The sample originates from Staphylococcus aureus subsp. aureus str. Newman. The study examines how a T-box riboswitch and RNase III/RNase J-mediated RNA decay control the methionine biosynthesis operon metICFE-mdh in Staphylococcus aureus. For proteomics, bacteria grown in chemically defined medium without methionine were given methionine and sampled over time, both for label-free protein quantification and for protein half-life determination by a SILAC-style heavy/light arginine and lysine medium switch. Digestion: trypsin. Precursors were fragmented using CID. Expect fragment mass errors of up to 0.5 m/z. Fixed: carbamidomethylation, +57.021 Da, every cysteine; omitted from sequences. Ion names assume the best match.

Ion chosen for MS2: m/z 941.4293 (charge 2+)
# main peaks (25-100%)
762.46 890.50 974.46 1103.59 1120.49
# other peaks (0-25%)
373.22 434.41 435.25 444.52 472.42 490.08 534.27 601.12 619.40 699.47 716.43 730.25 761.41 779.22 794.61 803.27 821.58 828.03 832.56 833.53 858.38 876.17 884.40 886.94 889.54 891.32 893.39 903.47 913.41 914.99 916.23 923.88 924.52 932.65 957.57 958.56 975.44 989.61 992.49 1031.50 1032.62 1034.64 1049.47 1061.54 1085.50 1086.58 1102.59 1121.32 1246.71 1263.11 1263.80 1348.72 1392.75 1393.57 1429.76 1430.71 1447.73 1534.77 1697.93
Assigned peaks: 762.46 y6+, 890.50 y8+, 1103.59 y10+, 974.46 b8-H2O+, 1120.49 b10+, 833.53 y7+, 992.49 b8+, 1263.80 y11+, 435.25 y3+, 1392.75 y12+, 989.61 y9+, 1447.73 b13+, 761.41 b6-H2O+, 1348.72 b12+, 1102.59 b10-H2O+, 1121.32 b10+ M+1, 1032.62 b9-NH3+, 534.27 y4+, 1031.50 b9-H2O+, 1049.47 b9+, 373.22 b3-H2O+, 1246.71 y11-NH3+, 893.39 b7+, 1429.76 b13-H2O+, 1697.93 b15+, 472.42 b4-H2O+, 1393.57 y12+ M+1, 619.40 b5+, 891.32 y8+ M+1, 932.65 precursor-H2O++, 1534.77 b14+
Possible identities:
- EFNVECNVGAPMVSYR[Label:13C(6)15N(4)], 99%
Elemental formula: C74[13C]6H122N18[15N]4O26S2
Calculated mass: 1880.8425 Da
Explained intensity: 80%
Bonds covered: 11 of 15
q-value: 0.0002
Source protein: Elongation factor G (fusA, A6QEJ9)
Organism: Staphylococcus aureus
Observed mass: 1880.844 Da
Residues the ladder does not order: E1-V4, P11-M12